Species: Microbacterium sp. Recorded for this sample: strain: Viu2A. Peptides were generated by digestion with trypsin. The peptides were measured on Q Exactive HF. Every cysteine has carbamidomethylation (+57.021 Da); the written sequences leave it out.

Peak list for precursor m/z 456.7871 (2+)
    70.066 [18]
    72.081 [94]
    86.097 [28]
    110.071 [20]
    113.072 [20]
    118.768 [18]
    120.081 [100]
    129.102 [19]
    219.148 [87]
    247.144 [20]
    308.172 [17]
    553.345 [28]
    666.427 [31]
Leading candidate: VFLGLHVK (high)
Chemical formula: C45H73N11O9 | Share of listed intensity explained: 89% | Cleavages seen: 2 of 7 | Protein: GTPase Era (era, A0AAD4A0A9) | Protein positions: 280-287 | Observed mass: 911.560 Da | Order not shown by the fragments: V1-F2, G4-K8
Fragment annotation:
72.081 → Imm-V
86.097 → Imm-L/I
110.071 → Imm-H
120.081 → Imm-F
129.102 → y1-H2O+
219.148 → a2+
247.144 → b2+
308.172 → int. GLH
553.345 → y5+
666.427 → y6+